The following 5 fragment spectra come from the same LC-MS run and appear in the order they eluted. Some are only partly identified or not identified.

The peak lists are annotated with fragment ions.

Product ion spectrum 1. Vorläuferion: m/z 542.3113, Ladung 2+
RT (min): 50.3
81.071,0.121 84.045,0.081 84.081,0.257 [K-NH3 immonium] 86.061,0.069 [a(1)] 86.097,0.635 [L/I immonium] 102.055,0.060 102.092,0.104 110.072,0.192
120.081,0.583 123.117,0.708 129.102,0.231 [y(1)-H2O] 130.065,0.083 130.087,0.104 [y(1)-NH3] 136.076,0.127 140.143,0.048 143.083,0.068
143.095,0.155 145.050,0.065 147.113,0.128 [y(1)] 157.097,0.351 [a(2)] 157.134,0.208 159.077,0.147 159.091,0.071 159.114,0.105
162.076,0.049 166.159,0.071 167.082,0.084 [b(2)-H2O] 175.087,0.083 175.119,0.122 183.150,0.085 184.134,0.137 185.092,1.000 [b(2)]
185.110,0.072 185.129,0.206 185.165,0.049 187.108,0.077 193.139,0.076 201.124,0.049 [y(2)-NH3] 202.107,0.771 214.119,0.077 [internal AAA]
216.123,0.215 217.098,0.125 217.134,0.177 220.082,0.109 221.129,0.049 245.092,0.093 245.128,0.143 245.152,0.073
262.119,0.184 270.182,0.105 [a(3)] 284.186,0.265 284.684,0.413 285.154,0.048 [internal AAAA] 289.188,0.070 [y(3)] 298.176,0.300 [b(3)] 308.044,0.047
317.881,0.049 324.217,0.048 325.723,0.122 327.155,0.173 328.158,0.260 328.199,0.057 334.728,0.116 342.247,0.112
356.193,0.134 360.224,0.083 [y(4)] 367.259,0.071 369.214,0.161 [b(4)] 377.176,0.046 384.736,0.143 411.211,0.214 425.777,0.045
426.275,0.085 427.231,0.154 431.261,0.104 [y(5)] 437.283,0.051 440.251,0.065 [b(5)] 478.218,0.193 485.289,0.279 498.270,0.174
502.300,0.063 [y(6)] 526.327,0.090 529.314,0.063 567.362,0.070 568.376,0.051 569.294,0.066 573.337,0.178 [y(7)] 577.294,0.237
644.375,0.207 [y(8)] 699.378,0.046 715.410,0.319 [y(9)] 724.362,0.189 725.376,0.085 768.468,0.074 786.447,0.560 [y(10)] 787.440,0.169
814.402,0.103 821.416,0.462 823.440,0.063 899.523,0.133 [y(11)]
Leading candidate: [Acetyl]-AAIAAAAAAAAAK
Reliability: 85%
Competing matches: none close
Molecular formula: C47H82N14O15
Theoretical neutral mass: 1082.6084 Da
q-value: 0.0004
Measured neutral mass: 1082.608 Da

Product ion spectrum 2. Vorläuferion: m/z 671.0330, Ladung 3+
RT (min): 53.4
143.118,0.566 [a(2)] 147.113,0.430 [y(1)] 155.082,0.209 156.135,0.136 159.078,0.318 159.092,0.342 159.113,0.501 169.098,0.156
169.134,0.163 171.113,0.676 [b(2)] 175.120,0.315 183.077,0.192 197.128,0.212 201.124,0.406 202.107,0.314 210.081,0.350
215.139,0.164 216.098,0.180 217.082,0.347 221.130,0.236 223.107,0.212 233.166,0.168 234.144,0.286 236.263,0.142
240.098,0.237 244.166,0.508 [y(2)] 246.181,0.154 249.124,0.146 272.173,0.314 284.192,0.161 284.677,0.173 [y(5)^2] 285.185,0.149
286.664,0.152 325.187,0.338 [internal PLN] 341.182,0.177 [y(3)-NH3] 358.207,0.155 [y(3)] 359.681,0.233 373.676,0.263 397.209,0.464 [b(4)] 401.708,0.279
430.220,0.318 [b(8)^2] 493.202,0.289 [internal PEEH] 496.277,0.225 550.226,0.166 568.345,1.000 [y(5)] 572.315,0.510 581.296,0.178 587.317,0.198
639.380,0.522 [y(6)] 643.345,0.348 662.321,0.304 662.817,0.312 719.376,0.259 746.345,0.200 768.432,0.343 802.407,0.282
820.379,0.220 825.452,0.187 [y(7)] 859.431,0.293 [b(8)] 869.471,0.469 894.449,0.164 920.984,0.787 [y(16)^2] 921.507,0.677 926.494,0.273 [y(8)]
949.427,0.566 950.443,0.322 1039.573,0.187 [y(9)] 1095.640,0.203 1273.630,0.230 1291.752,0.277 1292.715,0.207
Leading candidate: VAPEEHPVLLTE[Carbamidomethyl]APLNPK
Reliability: 60%
Competing matches: none close
Measured neutral mass: 2010.077 Da

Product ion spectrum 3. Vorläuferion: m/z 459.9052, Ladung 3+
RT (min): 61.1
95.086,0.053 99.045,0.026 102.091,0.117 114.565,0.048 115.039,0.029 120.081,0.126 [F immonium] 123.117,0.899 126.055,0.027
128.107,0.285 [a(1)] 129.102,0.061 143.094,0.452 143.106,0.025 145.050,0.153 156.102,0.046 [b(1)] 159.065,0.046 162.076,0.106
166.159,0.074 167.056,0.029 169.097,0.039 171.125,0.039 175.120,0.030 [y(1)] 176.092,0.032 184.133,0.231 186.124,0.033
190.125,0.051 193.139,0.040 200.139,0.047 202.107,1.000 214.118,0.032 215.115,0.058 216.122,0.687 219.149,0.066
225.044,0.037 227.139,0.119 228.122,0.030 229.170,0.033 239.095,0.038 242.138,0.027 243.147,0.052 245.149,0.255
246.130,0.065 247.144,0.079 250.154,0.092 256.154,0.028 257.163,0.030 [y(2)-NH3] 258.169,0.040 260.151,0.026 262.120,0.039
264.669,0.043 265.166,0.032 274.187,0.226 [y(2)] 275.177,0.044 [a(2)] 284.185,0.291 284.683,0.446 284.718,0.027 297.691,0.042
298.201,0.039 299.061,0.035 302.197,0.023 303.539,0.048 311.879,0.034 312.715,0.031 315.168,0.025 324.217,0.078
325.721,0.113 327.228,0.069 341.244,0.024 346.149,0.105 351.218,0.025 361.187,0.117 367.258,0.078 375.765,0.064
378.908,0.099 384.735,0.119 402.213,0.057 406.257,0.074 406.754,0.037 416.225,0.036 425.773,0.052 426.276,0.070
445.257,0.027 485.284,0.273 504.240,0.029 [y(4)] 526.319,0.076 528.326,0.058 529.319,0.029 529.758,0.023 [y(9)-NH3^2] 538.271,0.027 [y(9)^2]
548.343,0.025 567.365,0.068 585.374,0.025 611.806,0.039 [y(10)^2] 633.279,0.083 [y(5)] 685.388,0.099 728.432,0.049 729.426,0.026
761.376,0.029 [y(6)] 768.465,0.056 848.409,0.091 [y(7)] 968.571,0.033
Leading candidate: [Acetyl]-LFNLSKEDDVR
Reliability: 40%
Competing matches: none close
Measured neutral mass: 1376.694 Da

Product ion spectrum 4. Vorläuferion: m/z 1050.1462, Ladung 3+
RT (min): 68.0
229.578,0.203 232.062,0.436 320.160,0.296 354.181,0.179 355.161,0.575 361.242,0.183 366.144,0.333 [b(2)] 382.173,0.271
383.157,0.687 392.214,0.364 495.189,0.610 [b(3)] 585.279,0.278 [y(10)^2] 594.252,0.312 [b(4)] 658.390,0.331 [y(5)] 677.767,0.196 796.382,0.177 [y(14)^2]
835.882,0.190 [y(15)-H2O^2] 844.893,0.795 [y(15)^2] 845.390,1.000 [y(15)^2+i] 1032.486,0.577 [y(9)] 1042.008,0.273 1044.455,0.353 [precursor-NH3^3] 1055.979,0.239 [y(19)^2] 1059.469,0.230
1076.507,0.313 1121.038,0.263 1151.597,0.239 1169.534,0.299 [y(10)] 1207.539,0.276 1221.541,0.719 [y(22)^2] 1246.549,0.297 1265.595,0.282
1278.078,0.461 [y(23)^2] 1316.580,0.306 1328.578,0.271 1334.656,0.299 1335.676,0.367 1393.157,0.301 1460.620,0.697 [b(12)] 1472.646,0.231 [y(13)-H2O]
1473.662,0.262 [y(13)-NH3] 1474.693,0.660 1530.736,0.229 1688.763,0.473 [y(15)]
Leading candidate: FW[Dioxidation]EVISDEHGIDPTGTYHGDSDLQLER
Reliability: 40%
Competing matches: none close
Measured neutral mass: 3147.417 Da

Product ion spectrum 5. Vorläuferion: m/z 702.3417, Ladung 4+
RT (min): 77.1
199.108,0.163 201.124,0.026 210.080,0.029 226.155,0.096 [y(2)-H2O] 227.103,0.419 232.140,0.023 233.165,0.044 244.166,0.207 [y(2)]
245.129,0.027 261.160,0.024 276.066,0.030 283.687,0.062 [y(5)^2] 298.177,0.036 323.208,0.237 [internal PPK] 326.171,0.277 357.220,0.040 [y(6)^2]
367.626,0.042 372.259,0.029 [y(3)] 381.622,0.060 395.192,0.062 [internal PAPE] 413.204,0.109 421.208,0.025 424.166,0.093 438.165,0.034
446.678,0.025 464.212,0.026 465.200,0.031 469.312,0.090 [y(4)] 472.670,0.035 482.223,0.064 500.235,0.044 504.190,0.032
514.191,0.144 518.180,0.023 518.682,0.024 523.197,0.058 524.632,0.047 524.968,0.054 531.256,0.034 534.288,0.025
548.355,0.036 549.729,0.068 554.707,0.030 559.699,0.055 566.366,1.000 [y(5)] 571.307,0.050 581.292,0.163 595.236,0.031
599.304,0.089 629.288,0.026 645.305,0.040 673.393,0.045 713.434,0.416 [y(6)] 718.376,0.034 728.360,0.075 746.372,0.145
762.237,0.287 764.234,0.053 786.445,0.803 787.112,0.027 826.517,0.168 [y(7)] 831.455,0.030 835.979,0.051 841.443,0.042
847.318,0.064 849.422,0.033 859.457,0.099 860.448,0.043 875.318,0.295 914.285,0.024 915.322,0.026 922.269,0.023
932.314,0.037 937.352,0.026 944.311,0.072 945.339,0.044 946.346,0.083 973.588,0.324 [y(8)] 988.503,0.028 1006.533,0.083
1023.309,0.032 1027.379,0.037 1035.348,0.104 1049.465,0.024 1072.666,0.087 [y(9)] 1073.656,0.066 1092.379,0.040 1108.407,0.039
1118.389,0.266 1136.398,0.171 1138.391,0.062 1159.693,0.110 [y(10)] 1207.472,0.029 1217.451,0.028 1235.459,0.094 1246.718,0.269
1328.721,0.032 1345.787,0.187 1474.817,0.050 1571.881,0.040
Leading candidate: GPPC[Carbamidomethyl]PPC[Carbamidomethyl]PAPEFEGGPSVFLFPPKPK
Reliability: 90%
Competing matches: none close
Molecular formula: C132H192N30O34S2
Theoretical neutral mass: 2805.3659 Da
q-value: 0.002
Measured neutral mass: 2805.338 Da

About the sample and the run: The sample under study is from Mus musculus. Digestion enzyme: trypsin. The instrument was Q Exactive HF, and the fragmentation method was HCD.